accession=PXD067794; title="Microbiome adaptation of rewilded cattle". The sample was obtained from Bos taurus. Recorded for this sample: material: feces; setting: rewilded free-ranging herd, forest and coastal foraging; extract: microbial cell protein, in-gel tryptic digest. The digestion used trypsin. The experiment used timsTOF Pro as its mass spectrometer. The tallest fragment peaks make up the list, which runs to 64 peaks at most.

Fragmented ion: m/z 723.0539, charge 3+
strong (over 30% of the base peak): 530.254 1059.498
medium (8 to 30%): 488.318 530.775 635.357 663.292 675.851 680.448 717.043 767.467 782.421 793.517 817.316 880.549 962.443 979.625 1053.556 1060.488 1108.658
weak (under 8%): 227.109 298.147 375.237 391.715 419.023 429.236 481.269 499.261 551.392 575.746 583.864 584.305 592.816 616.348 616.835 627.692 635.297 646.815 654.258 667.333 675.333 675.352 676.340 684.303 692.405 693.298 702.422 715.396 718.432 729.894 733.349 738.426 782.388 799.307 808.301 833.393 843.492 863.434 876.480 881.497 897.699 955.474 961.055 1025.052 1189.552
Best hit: DTVIKPLLVEPEGIEREET
Assignment confidence: fairly high, 90%
Formula: C95H159N23O34 | Precursor error: -1.0 ppm | Intensity explained: 43% | Backbone bonds with an ion: 8 of 18 | Taxon: Bos taurus | Measured neutral mass: 2166.140 Da | Order taken from the database: D1-I4, K5-L7, G13-I14, E15-T19
Annotation:
- 375.237: b7-H2O 2+
- 429.236: b4
- 530.254: y9 2+
- 635.297: y11-H2O 2+
- 663.292: y5
- 717.043: precursor-H2O 3+
- 767.467: b7
- 833.393: y7
- 880.549: b8
- 962.443: y8
- 979.625: b9
- 1059.498: y9
- 1108.658: b10